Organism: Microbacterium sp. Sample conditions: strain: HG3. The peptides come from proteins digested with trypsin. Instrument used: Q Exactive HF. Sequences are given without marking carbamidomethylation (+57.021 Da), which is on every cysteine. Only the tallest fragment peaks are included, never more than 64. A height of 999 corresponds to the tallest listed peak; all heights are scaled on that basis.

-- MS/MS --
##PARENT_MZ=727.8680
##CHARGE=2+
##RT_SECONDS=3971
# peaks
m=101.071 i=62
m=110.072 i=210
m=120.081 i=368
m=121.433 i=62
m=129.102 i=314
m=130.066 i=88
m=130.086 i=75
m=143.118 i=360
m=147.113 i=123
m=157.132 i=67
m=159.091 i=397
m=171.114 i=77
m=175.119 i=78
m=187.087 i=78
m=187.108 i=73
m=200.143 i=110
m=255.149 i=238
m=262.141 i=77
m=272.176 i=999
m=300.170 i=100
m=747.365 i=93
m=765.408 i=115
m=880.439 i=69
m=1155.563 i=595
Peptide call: WIFQDKVEFDK
Chance of being right: 0.99
Close rivals: -
Elemental formula: C70H99N15O19
Calculated monoisotopic mass: 1453.7242 Da
Mass error: -1.9 ppm
Intensity explained: 68%
Measured neutral mass: 1453.721 Da
Order not shown by the fragments: W1-I2, F3-Q4, K6-F9
Fragment annotation: [(147.113, "y1"), (262.141, "y2"), (765.408, "y6"), (880.439, "y7"), (1155.563, "y9"), (300.170, "b2"), (129.102, "y1-H2O"), (130.086, "y1-NH3"), (272.176, "a2"), (101.071, "Q immonium"), (120.081, "F immonium"), (159.091, "W immonium")]